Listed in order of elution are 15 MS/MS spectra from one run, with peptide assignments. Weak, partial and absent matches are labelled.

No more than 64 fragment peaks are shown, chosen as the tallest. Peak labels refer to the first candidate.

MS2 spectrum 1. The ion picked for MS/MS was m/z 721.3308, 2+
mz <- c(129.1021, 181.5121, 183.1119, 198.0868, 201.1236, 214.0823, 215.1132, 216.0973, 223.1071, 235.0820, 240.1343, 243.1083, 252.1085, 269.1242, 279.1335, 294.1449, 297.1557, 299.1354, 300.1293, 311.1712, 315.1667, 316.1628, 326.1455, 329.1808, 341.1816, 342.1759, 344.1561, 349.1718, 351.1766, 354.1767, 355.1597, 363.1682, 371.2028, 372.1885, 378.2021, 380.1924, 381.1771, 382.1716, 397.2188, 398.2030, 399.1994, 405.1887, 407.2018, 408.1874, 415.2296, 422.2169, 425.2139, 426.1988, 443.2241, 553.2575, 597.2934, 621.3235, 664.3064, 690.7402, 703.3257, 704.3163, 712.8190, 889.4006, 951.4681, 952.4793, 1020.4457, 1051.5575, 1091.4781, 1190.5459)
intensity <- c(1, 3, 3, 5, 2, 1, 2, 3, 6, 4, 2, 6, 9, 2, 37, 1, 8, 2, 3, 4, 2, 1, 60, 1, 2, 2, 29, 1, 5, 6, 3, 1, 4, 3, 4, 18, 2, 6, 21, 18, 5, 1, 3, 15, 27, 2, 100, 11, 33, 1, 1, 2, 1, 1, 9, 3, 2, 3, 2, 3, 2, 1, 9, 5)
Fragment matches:
349.1718	y(3)+ +SDK
703.3257	y(6)+ +PEQ
889.4006	y(7)+ +W
1020.4457	y(8)+ +M
1091.4781	y(9)+ +A
1190.5459	y(10)+ +V
664.3064	y(11)++ +H
252.1085	b(2)+ +NH
351.1766	b(3)+ +V
422.2169	b(4)+ +A
553.2575	b(5)+ +M
129.1021	y(1)-H2O+
235.0820	b(2)-NH3+
405.1887	b(4)-NH3+
712.8190	prec-NH3++
Best match: NHVAMWPEQSDK
How sure: good, 90%
Intensity explained: 11%
Taxon: Homo sapiens
Precursor neutral mass: 1440.647 Da

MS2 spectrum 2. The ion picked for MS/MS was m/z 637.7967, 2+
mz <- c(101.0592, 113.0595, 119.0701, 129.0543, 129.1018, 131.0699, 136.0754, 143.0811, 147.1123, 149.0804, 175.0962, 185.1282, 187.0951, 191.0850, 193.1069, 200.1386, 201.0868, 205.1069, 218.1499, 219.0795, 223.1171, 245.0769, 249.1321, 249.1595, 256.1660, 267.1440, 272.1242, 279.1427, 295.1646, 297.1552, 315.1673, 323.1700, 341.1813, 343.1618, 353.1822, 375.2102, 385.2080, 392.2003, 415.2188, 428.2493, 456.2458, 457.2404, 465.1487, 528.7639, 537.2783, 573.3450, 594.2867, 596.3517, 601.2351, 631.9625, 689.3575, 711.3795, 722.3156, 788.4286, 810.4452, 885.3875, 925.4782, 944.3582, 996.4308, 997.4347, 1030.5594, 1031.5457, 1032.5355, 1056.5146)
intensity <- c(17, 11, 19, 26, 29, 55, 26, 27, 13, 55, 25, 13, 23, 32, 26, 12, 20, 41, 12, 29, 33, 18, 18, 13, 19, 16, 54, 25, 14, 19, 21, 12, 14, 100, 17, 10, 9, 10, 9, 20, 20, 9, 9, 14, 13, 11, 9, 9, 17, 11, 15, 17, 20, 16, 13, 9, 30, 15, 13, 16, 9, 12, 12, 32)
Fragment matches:
147.1123	y(1)+ +K
218.1499	y(2)+ +A
596.3517	y(5)+ +HQI
711.3795	y(6)+ +D
810.4452	y(7)+ +V
925.4782	y(8)+ +D
1056.5146	y(9)+ +M
528.7639	y(9)++
594.2867	y(10)++ +M
219.0795	b(2)+ +SM
465.1487	b(4)+ +MD
944.3582	b(8)+
129.1018	y(1)-H2O+
200.1386	y(2)-H2O+
191.0850	a(2)+
Best match: SMMDVDHQIAK
How sure: firm, 99%
Intensity explained: 21%
Taxon: Homo sapiens
Precursor neutral mass: 1273.579 Da

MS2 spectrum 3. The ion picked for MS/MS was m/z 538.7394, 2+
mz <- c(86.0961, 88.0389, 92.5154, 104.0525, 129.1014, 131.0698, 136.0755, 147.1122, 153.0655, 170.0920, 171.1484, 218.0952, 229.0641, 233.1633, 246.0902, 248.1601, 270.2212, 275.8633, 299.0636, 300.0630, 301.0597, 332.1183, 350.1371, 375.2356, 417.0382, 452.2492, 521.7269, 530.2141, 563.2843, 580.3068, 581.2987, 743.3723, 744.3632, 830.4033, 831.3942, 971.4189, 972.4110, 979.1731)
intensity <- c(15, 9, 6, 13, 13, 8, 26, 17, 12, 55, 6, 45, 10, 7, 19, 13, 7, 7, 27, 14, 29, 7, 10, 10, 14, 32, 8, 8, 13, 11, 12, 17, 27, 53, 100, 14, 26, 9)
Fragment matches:
147.1122	y(1)+ +K
248.1601	y(2)+ +T
452.2492	y(4)+ +GF
581.2987	y(5)+ +Q[Deamidated]
744.3632	y(6)+ +Y
831.3942	y(7)+ +S
246.0902	b(2)+ +NM
129.1014	y(1)-H2O+
563.2843	y(5)-H2O+
229.0641	b(2)-NH3+
218.0952	a(2)+
350.1371	internal YQ[Deamidated]G
104.0525	Imm-M
136.0755	Imm-Y
Best match: NMSYQ[Deamidated]GFTK
How sure: tentative, 55%
Next best: N[Deamidated]MSYQGFTK (speculative, 25%)
The peaks do not settle the modification site.
Precursor neutral mass: 1075.464 Da

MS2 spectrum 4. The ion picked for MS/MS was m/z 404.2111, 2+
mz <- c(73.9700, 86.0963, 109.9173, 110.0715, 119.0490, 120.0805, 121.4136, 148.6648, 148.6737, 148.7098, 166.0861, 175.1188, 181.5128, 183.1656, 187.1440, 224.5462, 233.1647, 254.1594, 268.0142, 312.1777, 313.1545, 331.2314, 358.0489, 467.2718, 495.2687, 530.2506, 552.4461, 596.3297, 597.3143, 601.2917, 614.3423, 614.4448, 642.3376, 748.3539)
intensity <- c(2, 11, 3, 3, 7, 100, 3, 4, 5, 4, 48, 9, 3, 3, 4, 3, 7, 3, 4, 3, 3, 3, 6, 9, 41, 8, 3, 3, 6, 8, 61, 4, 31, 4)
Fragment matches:
166.0861	y(1)+ +F
313.1545	y(2)+ +F
254.1594	b(2)+ +RP
495.2687	b(5)+ +PSG
642.3376	b(6)+ +F
467.2718	a(5)+
614.3423	a(6)+
120.0805	Imm-F
Best match: RPPSGFF
How sure: fair, 70%
Precursor neutral mass: 806.408 Da

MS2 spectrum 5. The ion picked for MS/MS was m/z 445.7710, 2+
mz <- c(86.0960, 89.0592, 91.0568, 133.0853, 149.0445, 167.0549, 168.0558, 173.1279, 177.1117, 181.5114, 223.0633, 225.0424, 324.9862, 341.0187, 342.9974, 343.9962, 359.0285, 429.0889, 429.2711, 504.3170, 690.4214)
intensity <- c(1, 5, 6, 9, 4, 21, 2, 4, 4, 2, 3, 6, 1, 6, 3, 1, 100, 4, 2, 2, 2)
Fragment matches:
504.3170	y(4)+
690.4214	y(6)+ +SV
173.1279	a(2)+
86.0960	Imm-L/I
Best match: SISVPIFK
How sure: tentative, 60%
Precursor neutral mass: 889.527 Da

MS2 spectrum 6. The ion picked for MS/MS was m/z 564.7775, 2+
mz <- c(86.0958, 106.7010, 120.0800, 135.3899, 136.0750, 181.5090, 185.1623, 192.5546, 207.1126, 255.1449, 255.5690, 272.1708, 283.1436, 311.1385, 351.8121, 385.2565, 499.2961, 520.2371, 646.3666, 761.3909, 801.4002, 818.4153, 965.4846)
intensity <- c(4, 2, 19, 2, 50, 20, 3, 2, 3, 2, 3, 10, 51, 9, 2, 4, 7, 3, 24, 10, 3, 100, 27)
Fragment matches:
272.1708	y(2)+ +PR
385.2565	y(3)+ +L
499.2961	y(4)+ +N
646.3666	y(5)+ +F
761.3909	y(6)+ +D
818.4153	y(7)+ +G
965.4846	y(8)+ +F
311.1385	b(2)+ +YF
255.1449	y(2)-NH3+
283.1436	a(2)+
86.0958	Imm-L/I
120.0800	Imm-F
136.0750	Imm-Y
Best match: YFGDFNLPR
How sure: firm, 99%
Intensity explained: 88%
Taxon: Homo sapiens
Precursor neutral mass: 1127.540 Da

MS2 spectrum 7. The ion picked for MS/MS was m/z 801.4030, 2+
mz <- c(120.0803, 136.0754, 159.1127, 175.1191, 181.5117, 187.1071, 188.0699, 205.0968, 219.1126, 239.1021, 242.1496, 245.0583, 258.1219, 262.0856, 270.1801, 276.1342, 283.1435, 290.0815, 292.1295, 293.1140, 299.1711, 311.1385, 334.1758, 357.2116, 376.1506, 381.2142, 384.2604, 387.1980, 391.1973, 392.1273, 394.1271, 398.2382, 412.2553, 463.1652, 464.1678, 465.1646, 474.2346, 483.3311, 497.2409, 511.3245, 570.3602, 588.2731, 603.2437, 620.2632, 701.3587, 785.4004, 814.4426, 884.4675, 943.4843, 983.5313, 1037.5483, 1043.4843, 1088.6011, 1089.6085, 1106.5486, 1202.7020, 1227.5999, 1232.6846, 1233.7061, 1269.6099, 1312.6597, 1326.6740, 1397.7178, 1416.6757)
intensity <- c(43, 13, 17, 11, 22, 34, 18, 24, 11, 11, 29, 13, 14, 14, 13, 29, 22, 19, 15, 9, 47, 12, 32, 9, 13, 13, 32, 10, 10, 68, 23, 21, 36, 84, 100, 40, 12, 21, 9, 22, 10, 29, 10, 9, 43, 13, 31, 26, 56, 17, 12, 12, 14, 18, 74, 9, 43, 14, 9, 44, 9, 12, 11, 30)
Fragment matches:
205.0968	y(1)+ +W
276.1342	y(2)+ +A
785.4004	b(8)+
884.4675	b(9)+ +V
983.5313	b(10)+ +V
1227.5999	b(12)+ +ED
1326.6740	b(13)+ +V
1397.7178	b(14)+ +A
258.1219	y(2)-H2O+
120.0803	Imm-F
Best match: AIFTGHSAVVEDVAW
How sure: good, 85%
Intensity explained: 15%
Taxon: Homo sapiens
Precursor neutral mass: 1600.791 Da

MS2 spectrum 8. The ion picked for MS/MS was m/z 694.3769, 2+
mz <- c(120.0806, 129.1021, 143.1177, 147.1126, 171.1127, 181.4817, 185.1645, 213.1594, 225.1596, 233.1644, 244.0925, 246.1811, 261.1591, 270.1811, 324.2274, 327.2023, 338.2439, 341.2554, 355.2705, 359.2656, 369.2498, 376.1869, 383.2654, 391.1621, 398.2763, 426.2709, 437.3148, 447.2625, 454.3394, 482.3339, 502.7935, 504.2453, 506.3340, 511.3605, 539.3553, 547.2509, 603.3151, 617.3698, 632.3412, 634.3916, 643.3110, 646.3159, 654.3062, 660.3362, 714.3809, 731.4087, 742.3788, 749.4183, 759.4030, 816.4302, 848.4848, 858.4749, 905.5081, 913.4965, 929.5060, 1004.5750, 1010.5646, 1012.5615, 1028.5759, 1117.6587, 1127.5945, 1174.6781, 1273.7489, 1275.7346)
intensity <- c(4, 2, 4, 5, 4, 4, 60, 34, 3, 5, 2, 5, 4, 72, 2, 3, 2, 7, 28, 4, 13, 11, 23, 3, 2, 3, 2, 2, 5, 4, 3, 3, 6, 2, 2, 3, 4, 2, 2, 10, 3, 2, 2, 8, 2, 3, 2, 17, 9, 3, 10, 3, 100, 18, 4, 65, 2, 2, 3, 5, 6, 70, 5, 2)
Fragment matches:
147.1126	y(1)+ +K
359.2656	y(3)+ +VI
913.4965	y(8)+
1012.5615	y(9)+ +V
1127.5945	y(10)+ +D
261.1591	b(2)+ +FL
376.1869	b(3)+ +D
129.1021	y(1)-H2O+
341.2554	y(3)-H2O+
233.1644	a(2)+
120.0806	Imm-F
Best match: FLDVPDLDNVIK
How sure: fair, 80%
Precursor neutral mass: 1386.739 Da

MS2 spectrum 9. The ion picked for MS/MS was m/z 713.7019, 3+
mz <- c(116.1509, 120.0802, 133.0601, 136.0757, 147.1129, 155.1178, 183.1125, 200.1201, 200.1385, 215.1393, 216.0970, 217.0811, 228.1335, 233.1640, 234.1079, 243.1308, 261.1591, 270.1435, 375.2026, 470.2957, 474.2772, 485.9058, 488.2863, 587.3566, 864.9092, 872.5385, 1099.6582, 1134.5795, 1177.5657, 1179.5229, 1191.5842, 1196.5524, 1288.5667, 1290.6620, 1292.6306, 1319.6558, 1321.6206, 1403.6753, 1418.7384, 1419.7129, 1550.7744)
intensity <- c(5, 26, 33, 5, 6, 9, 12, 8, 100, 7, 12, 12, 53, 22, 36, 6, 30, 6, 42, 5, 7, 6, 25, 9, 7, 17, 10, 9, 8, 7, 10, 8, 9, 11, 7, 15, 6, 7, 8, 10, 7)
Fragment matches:
133.0601	y(1)+ +N
234.1079	y(2)+ +T
228.1335	b(2)+ +NI
375.2026	b(3)+ +F
488.2863	b(4)+ +L
587.3566	b(5)+ +V
1099.6582	b(10)+
216.0970	y(2)-H2O+
217.0811	y(2)-NH3+
200.1385	a(2)+
215.1393	internal TL
233.1640	internal IF-CO
261.1591	internal IF
120.0802	Imm-F
Best match: NIFLVAATLRPETM[Oxidation]FGQTN
How sure: good, 90%
Intensity explained: 65%
Taxon: Homo sapiens
Precursor neutral mass: 2138.084 Da

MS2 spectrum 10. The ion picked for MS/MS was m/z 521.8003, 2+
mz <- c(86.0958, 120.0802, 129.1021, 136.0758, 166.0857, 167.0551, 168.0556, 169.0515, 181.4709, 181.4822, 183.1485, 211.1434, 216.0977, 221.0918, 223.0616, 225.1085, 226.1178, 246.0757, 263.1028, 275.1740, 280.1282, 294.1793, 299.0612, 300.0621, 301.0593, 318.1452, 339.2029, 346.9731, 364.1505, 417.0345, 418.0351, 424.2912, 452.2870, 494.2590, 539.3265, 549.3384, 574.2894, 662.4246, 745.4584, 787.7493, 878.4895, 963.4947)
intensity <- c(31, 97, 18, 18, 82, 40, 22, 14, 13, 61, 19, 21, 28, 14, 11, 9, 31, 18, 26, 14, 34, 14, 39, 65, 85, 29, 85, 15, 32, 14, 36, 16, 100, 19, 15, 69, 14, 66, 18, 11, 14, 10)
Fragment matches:
166.0857	y(1)+ +F
280.1282	y(2)+ +N
494.2590	y(4)+ +IT
211.1434	b(2)+ +LP
339.2029	b(3)+ +Q
452.2870	b(4)+ +L
549.3384	b(5)+ +P
662.4246	b(6)+ +I
263.1028	y(2)-NH3+
364.1505	y(3)-NH3+
574.2894	y(5)-NH3+
745.4584	b(7)-H2O+
183.1485	a(2)+
424.2912	a(4)+
216.0977	internal TN
226.1178	internal PQ
86.0958	Imm-L/I
120.0802	Imm-F
Best match: LPQLPITNF
How sure: firm, 98%
Intensity explained: 57%
Taxon: Homo sapiens
Precursor neutral mass: 1041.586 Da

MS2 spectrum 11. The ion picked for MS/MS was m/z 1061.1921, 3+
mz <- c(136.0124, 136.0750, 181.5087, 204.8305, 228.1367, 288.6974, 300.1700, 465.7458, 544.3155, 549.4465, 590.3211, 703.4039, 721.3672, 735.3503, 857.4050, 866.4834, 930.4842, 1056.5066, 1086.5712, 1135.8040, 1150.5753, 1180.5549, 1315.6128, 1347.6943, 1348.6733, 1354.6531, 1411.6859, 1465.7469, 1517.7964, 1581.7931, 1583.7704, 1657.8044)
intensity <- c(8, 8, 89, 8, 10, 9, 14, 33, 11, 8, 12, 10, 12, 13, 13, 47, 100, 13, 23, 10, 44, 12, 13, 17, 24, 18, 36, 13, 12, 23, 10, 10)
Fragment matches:
544.3155	y(5)+
930.4842	y(9)+
465.7458	y(9)++
1150.5753	y(11)+ +GY
1354.6531	y(13)+ +GF
1411.6859	y(14)+ +G
1581.7931	y(16)+ +GI
300.1700	b(2)+ +LW
857.4050	b(8)+
1315.6128	b(12)+
1657.8044	b(16)+
866.4834	y(9)-CH4SO+
1086.5712	y(11)-CH4SO+
1583.7704	b(15)-NH3+
136.0750	Imm-Y
Best match: LWTEAGAQSELETALGIGGFGYPAM[Oxidation]AAINAR
How sure: good, 90%
Intensity explained: 59%
Taxon: Homo sapiens
Precursor neutral mass: 3180.554 Da

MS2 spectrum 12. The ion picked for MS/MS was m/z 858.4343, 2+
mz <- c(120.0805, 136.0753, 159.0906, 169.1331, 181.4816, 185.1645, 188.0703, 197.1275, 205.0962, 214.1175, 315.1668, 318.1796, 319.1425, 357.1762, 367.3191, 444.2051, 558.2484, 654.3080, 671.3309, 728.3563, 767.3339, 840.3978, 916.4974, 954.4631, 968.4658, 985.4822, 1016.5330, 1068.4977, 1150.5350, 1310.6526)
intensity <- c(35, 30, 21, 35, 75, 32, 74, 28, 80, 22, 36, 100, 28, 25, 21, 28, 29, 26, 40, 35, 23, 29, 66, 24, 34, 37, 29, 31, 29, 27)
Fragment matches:
205.0962	y(1)+ +W
318.1796	y(2)+ +L
315.1668	b(3)+ +NSI
444.2051	b(4)+ +E
558.2484	b(5)+ +N
671.3309	b(6)+ +I
654.3080	b(6)-NH3+
1068.4977	b(10)-H2O+
357.1762	internal IEN
159.0906	Imm-W
Best match: NSIENIANETVNVLW
How sure: good, 90%
Intensity explained: 37%
Taxon: Homo sapiens
Precursor neutral mass: 1714.854 Da

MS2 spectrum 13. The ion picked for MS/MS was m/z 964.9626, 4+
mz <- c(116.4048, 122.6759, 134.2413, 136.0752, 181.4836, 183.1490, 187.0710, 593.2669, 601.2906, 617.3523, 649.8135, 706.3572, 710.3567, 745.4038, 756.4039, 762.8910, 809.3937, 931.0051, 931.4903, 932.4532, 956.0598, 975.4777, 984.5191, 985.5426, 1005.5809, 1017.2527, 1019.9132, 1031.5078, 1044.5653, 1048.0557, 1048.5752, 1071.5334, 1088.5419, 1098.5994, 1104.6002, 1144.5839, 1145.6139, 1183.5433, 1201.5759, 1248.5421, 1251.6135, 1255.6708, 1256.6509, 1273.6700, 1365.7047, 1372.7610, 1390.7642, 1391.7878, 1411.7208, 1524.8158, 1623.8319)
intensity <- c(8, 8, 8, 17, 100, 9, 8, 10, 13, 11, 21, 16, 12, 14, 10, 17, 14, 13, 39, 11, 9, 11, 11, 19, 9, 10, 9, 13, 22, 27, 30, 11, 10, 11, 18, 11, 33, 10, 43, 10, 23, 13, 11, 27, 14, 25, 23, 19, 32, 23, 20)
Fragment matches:
710.3567	y(6)+
975.4777	y(9)+ +AGH
1088.5419	y(10)+ +I
1251.6135	y(11)+ +Y
932.4532	b(8)+
1031.5078	b(9)+ +V
1144.5839	b(10)+ +L
1071.5334	y(10)-NH3+
136.0752	Imm-Y
Best match: QALVEFEDVLGAC[Carbamidomethyl]NAVNYAADNQIYIAGHPAFVNY
How sure: tentative, 60%
Precursor neutral mass: 3855.821 Da

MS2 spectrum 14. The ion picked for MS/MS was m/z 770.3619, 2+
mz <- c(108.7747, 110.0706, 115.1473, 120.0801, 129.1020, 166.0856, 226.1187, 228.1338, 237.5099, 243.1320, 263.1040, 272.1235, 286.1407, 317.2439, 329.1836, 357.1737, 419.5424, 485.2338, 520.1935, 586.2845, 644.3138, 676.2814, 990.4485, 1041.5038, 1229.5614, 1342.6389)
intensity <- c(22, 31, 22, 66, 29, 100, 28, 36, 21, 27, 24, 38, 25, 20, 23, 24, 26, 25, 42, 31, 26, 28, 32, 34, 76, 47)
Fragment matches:
166.0856	y(1)+ +F
228.1338	b(3)+ +GGI
357.1737	b(4)+ +E
485.2338	b(5)+ +Q
586.2845	b(6)+ +T
990.4485	b(9)+ +IC[Carbamidomethyl]M
329.1836	a(4)+
272.1235	internal DGV
286.1407	internal LDG
120.0801	Imm-F
Best match: GGIEQTIC[Carbamidomethyl]MLDGVF
How sure: good, 90%
Intensity explained: 44%
Taxon: Homo sapiens
Precursor neutral mass: 1538.709 Da

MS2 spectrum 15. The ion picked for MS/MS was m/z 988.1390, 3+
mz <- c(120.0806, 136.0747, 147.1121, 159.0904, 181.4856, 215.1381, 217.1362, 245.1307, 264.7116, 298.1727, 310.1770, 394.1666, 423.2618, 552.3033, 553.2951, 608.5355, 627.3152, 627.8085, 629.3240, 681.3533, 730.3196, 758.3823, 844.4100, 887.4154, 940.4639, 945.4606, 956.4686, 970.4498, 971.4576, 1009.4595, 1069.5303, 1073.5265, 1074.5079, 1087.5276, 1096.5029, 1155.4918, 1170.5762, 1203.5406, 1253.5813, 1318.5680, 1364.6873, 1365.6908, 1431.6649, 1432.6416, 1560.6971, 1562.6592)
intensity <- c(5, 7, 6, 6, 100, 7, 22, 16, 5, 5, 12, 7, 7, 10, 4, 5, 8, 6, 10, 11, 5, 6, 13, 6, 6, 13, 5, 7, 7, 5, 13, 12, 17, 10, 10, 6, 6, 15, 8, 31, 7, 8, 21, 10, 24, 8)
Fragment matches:
147.1121	y(1)+ +K
310.1770	y(2)+ +Y
423.2618	y(3)+ +I
552.3033	y(4)+ +E
681.3533	y(5)+ +E
844.4100	y(6)+ +Y
945.4606	y(7)+ +T
1074.5079	y(8)+ +E
1203.5406	y(9)+ +E
1318.5680	y(10)+ +D
1431.6649	y(11)+ +I
1560.6971	y(12)+ +E
245.1307	b(2)+ +MI
629.3240	b(6)+
758.3823	b(7)+ +E
887.4154	b(8)+ +E
1087.5276	b(10)+ +TV
970.4498	b(9)-H2O+
1069.5303	b(10)-H2O+
1170.5762	b(11)-H2O+
217.1362	a(2)+
215.1381	internal TI
136.0747	Imm-Y
971.4576	b(9)-H2O+ iso1
Best match: MILGDVEETVTTIEIDEETYEEIYK
How sure: firm, 99%
Intensity explained: 55%
Taxon: Homo sapiens
Precursor neutral mass: 2961.395 Da

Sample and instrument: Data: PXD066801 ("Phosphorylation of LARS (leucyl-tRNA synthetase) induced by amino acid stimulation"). Organism(s): Homo sapiens. Cleaved with trypsin. MS instrument: Orbitrap Eclipse.